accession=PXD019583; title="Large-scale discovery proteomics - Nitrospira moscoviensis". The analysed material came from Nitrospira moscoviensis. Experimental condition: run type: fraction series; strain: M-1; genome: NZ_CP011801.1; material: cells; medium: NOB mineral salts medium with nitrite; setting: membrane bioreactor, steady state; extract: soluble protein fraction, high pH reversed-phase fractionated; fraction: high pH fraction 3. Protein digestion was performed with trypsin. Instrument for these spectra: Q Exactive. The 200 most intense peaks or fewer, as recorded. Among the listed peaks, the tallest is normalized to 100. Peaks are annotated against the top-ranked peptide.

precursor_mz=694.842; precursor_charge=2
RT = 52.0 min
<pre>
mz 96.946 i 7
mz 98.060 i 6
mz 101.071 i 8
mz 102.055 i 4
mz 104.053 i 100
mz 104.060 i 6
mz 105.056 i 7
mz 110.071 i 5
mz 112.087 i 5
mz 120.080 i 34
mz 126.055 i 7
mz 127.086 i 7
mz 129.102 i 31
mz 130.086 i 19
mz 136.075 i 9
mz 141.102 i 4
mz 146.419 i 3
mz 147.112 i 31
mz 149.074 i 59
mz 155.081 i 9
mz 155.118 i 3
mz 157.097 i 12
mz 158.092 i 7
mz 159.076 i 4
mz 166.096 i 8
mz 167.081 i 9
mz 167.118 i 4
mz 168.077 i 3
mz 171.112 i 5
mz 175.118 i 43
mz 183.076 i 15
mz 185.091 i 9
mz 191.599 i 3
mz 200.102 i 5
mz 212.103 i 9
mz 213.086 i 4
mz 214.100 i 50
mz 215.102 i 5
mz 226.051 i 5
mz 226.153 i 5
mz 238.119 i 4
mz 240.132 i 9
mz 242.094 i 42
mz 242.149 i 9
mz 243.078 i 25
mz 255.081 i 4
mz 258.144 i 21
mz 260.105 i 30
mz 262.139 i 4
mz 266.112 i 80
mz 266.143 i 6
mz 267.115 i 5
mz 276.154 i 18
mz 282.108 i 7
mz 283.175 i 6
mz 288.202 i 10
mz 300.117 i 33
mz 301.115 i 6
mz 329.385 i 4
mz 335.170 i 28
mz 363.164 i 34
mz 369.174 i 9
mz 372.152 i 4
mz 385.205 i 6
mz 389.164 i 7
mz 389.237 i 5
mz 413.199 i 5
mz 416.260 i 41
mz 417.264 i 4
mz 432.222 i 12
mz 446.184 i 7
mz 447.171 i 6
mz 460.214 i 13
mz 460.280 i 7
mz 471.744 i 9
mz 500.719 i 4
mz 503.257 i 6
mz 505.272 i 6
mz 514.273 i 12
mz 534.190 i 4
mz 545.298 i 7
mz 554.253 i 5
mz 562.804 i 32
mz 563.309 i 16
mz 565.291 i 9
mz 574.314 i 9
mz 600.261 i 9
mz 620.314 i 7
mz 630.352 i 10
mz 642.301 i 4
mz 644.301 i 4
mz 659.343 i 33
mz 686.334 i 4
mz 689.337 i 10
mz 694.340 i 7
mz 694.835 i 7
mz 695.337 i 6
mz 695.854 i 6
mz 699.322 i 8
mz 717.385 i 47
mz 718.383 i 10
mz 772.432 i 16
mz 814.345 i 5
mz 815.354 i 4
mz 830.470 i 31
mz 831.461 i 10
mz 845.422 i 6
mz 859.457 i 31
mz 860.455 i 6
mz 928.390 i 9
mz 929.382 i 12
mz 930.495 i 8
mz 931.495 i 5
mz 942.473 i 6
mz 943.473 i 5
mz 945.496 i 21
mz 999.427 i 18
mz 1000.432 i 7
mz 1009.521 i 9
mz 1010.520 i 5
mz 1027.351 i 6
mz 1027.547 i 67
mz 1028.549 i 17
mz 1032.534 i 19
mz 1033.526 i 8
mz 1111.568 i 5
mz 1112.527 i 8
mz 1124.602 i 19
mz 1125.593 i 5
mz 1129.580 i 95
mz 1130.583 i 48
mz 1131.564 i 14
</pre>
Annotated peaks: 175.118 is y(1) +R; 288.202 is y(2) +I; 416.260 is y(3) +Q; 630.352 is y(5) +VD; 717.385 is y(6) +S; 830.470 is y(7) +I; 945.496 is y(8) +D; 1032.534 is y(9) +S; 1129.580 is y(10) +P; 565.291 is y(10)^2; 260.105 is b(2) +MQ; 158.092 is y(1)-NH3; 1111.568 is y(10)-H2O; 620.314 is y(11)-H2O^2; 242.094 is b(2)-H2O; 243.078 is b(2)-NH3; 686.334 is precursor-NH3^2; 282.108 is int PSD-H2O; 300.117 is int PSD; 413.199 is int PSDI; 101.071 is imm Q; 104.053 is imm M; 112.087 is imm R-NH3; 105.056 is imm M iso1; 417.264 is y(3) iso1; 718.383 is y(6) iso1; 1130.583 is y(10) iso1
Top hit: MQPSDISVDQIR
Match confidence: 99%
PTMs: none | Intensity explained: 36% | Backbone bonds with an ion: 9 of 11 | Protein: Polymerase beta nucleotidyltransferase domain-containing protein (NITMOv2_2741, A0A0K2GDX1) | Protein's organism: Nitrospira moscoviensis | Measured neutral mass: 1387.669 Da